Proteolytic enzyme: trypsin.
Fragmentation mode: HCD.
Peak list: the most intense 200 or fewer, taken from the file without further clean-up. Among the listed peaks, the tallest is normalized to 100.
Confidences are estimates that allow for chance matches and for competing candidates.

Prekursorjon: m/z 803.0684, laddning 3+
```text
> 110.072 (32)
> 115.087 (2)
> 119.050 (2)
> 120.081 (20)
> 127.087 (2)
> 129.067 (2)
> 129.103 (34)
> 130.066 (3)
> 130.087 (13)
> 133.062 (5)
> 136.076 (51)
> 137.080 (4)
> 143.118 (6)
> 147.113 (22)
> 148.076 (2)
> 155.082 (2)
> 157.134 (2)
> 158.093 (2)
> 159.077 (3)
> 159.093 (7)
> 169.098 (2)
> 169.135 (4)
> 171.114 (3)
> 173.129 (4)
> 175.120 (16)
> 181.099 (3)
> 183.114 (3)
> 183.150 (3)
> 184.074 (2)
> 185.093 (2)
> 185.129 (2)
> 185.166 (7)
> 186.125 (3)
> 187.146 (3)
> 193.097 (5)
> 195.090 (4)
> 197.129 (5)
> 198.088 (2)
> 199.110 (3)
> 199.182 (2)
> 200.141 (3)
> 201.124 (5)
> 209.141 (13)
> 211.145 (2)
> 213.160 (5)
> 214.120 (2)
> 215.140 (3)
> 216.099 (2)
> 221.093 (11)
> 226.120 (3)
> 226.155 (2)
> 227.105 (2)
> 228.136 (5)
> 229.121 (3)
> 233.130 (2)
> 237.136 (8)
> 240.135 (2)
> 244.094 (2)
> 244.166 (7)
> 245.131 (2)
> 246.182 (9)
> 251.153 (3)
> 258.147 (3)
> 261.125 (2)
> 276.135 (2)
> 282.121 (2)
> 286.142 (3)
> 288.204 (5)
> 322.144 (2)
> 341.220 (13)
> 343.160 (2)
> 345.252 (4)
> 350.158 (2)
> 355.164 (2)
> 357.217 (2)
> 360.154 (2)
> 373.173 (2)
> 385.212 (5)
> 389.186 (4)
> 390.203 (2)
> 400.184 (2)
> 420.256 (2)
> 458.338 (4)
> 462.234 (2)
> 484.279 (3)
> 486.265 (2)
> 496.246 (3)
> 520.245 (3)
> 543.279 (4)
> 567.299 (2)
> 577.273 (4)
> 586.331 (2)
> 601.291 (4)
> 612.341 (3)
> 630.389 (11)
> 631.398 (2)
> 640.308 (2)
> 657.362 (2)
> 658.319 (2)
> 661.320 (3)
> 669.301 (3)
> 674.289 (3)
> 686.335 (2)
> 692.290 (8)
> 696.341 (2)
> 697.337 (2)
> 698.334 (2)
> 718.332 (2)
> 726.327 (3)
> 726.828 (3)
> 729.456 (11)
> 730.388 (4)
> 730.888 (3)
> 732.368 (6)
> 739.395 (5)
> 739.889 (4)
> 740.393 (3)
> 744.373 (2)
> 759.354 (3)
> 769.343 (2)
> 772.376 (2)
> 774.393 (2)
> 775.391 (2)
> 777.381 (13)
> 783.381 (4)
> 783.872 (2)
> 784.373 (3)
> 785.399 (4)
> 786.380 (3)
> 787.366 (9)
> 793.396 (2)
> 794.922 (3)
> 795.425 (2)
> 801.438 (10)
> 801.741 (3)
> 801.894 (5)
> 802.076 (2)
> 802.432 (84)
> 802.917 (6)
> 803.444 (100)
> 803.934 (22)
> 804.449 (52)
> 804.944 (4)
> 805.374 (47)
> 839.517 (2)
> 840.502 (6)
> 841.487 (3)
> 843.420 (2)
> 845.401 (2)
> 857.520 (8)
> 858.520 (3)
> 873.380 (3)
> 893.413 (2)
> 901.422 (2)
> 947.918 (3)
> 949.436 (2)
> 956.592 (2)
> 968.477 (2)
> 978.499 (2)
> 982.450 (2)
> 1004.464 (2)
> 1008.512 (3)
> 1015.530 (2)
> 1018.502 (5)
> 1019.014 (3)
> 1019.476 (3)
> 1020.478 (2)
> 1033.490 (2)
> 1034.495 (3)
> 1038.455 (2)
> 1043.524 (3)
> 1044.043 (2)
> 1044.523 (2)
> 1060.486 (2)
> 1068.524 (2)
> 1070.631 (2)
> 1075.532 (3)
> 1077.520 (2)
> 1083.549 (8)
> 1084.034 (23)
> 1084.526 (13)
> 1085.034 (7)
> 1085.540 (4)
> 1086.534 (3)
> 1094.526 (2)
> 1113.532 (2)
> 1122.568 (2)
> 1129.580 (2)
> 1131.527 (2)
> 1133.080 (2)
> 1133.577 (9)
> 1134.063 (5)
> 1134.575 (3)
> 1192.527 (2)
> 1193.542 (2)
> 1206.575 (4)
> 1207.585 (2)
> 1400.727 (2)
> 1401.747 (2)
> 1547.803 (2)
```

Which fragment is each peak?
mz,ion
110.072,immonium H
120.081,immonium F
129.103,y1-H2O
130.087,y1-NH3
136.076,immonium Y
137.080,immonium Y iso1
147.113,y1
173.129,y3²⁺
193.097,a2
198.088,int(GTG-H2O)
216.099,int(GTG)
221.093,b2
240.135,int(GSI-H2O)
246.182,y2
258.147,int(GSI)
282.121,int(SGH)
286.142,int(GDL)
322.144,b3
345.252,y3
385.212,int(VGDL)
400.184,int(QVGD)
420.256,y8-H2O²⁺
458.338,y4
630.389,y6
631.398,y6 iso1
657.362,y12²⁺
669.301,b13²⁺
726.327,b14²⁺
726.828,b14²⁺ iso1
729.456,y7
839.517,y8-H2O
840.502,y8-NH3
857.520,y8
858.520,y8 iso1
956.592,y9
1043.524,y20²⁺
1070.631,y10
1122.568,y22²⁺
1400.727,y13
1547.803,y14

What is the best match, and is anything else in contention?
{"YGTGSISGHFSQDNVQVGDLVVK": "99%"}

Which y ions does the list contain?
y1, y2, y3, y4, y6, y7, y8, y9, y10, y12, y13, y14, y20 and y22.

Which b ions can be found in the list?
b2, b3, b13 and b14.

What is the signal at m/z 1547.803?
Assignment for m/z 1547.803: y14, i.e. the last 14 residues (FSQDNVQVGDLVVK), charge 1+.

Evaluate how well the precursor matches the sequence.
Using the theoretical m/z of 803.0678, one obtains an error of +0.8 ppm.